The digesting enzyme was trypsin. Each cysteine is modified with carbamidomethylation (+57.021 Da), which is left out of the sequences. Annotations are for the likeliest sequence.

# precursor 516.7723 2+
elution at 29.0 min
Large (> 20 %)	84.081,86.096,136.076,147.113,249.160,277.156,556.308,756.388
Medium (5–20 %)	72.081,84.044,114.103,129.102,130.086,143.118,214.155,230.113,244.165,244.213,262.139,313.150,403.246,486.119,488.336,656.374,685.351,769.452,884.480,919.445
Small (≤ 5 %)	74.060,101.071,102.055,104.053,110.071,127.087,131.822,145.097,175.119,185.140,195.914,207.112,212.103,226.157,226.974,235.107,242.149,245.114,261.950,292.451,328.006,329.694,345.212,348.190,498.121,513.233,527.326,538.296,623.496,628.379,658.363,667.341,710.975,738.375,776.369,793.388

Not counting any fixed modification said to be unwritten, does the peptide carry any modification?
Negative.

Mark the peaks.
| m/z | ion |
|---|---|
| 147.11 | y1 |
| 244.17 | y2 |
| 345.21 | y3 |
| 556.31 | y5 |
| 685.35 | y6 |
| 756.39 | y7 |
| 919.45 | y8 |
| 277.16 | b2 |
| 348.19 | b3 |
| 129.10 | y1-H2O |
| 130.09 | y1-NH3 |
| 226.16 | y2-H2O |
| 538.30 | y5-H2O |
| 667.34 | y6-H2O |
| 738.38 | y7-H2O |
| 249.16 | a2 |
| 207.11 | internal-YA-CO |
| 212.10 | internal-PN |
| 235.11 | internal-YA |
| 313.15 | internal-PNT |
| 74.06 | imm T |
| 84.04 | imm E-H2O |
| 84.08 | imm K-NH3 |
| 86.10 | imm L/I |
| 102.06 | imm E |
| 136.08 | imm Y |

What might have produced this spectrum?
LYAEPNTPK
Assignment confidence: confident, 99%

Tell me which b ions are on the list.
b2 and b3.

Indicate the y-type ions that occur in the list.
y1, y2, y3, y5, y6, y7 and y8.